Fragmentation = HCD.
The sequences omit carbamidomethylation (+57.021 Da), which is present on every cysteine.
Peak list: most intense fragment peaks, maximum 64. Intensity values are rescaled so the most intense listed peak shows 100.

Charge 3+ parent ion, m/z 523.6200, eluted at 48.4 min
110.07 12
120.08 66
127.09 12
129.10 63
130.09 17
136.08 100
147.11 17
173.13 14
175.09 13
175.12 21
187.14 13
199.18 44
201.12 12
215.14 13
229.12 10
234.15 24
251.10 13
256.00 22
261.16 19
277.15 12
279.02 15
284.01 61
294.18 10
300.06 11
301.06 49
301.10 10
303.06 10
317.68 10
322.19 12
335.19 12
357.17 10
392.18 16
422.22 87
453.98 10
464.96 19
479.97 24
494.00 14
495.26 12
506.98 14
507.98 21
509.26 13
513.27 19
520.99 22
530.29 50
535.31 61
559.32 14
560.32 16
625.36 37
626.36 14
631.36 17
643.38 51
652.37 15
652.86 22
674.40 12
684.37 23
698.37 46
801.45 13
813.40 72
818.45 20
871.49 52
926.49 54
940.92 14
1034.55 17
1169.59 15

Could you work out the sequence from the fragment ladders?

With a charge of 3+, the precursor at m/z 523.6200 amounts to 1567.838 Da as a neutral molecule.

Reading the y ions from the C-terminus, with water plus a proton (19.018) as the start:
y1 147.11: +128.09 = K
y2 234.15: +87.04 = S
y3 335.19: +101.04 = T
y4 422.22: +87.03 = S
y5 535.31: +113.09 = L/I
y6 698.37: +163.06 = Y
y7 813.40: +115.03 = D
y8 926.49: +113.09 = L/I
Step from the last y ion to MH+: 642.36 = an unassigned stretch

b ions in order from the N-terminus, measured from a proton (1.007):
b(n) 530.29: +529.28 = an unassigned stretch
b(n) 643.38: +113.09 = L/I
b(n) 871.49: +228.11 = possibly D + L/I, or E + V, or M + P
b(n) 1034.55: +163.06 = Y

Together the steps give (529.28 Da)LLDYLSTSK, with each open stretch written as its mass. L is written for L/I.

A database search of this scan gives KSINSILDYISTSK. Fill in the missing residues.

- KSINS: calculated 529.286, observed 529.28
The whole peptide comes to 1567.846 Da, against 1567.838 measured.

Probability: 90%
Assigned peaks:
m/z 136.08: imm Y
m/z 422.22: y4
m/z 813.40: y7
m/z 129.10: y1-H2O
m/z 535.31: y5
m/z 926.49: y8
m/z 871.49: b8
m/z 643.38: b6
m/z 530.29: b5
m/z 698.37: y6
m/z 625.36: b6-H2O
m/z 234.15: y2
m/z 513.27: b5-NH3
m/z 130.09: y1-NH3
m/z 1034.55: b9
m/z 147.11: y1
m/z 392.18: internal-LDY
m/z 626.36: b6-NH3
m/z 173.13: internal-SI-CO
m/z 201.12: internal-SI
m/z 335.19: y3
m/z 277.15: internal-YI
m/z 229.12: internal-LD